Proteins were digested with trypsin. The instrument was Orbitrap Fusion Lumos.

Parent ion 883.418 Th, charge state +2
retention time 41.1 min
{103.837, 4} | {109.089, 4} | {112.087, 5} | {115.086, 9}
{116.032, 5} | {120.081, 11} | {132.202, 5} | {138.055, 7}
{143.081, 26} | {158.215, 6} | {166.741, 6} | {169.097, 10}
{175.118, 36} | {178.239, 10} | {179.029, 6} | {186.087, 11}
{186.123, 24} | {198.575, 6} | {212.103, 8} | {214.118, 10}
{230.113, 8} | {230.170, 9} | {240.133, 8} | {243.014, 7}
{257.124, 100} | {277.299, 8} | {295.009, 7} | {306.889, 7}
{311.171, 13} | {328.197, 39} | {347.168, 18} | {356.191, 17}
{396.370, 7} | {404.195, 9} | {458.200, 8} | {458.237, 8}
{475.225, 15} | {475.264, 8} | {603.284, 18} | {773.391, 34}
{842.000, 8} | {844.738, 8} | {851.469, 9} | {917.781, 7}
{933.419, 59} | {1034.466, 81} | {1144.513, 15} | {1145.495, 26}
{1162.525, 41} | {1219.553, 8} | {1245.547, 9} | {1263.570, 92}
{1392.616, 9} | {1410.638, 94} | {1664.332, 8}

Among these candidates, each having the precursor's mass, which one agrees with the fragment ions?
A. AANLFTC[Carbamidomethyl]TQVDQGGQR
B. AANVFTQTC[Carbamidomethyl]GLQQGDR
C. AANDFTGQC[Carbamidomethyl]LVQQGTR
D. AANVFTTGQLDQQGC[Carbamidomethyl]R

AANVFTQTC[Carbamidomethyl]GLQQGDR (B). A count of matched b and y ions gives 3 for A, 13 for B, 3 for C and 7 for D.

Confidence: high
Peak assignments:
| m/z | ion |
|---|---|
| 257.124 | b3 |
| 1410.638 | y12 |
| 1263.570 | y11 |
| 1034.466 | y9 |
| 933.419 | y8 |
| 1162.525 | y10 |
| 328.197 | a4 |
| 175.118 | y1 |
| 773.391 | y7 |
| 1145.495 | y10-NH3 |
| 143.081 | b2 |
| 186.123 | internal NV-CO |
| 603.284 | y5 |
| 347.168 | y3 |
| 356.191 | b4 |
| 1144.513 | y10-H2O |
| 475.225 | y4 |
| 120.081 | imm(F) |
| 186.087 | internal AN |
| 214.118 | internal NV |
| 115.086 | a2 |
| 212.103 | internal TQ-H2O |
| 230.113 | internal TQ |
| 458.200 | y4-NH3 |
| 112.087 | imm(R-NH3) |